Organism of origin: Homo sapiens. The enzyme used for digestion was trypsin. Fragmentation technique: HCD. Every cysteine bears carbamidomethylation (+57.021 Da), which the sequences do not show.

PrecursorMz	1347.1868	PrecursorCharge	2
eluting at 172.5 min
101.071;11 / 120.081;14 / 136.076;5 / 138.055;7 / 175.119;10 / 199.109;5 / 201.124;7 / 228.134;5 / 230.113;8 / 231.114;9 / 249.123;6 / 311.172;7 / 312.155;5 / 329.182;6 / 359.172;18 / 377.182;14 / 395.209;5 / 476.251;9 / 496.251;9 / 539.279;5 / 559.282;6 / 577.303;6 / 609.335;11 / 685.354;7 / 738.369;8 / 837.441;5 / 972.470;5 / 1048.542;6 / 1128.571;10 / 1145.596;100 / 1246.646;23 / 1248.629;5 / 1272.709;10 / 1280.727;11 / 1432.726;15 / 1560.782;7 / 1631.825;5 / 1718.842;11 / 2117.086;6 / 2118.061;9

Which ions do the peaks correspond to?
175.12 [y1]; 395.21 [y3]; 496.25 [y4]; 609.34 [y5]; 738.37 [y6]; 837.44 [y7]; 1048.54 [y9]; 1145.60 [y10]; 1246.65 [y11]; 1432.73 [y12]; 1560.78 [y13]; 1631.83 [y14]; 1718.84 [y15]; 2117.09 [y19]; 249.12 [b2]; 377.18 [b3]; 476.25 [b4]; 577.30 [b5]; 1128.57 [y10-NH3]; 231.11 [b2-H2O]; 359.17 [b3-H2O]; 559.28 [b5-H2O]; 199.11 [TP internal]; 201.12 [VT internal]; 228.13 [QV internal]; 230.11 [TQ internal]; 311.17 [PNV internal]; 329.18 [TQV internal]; 101.07 [imm Q]; 120.08 [imm F]; 136.08 [imm Y]

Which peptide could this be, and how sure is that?
FTQVTPTSLSAQWTPPNVQ[+0.9840]LTGYR (confident)

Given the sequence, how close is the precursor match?
Calculation gives m/z 1347.1821, hence an error of +3.5 ppm.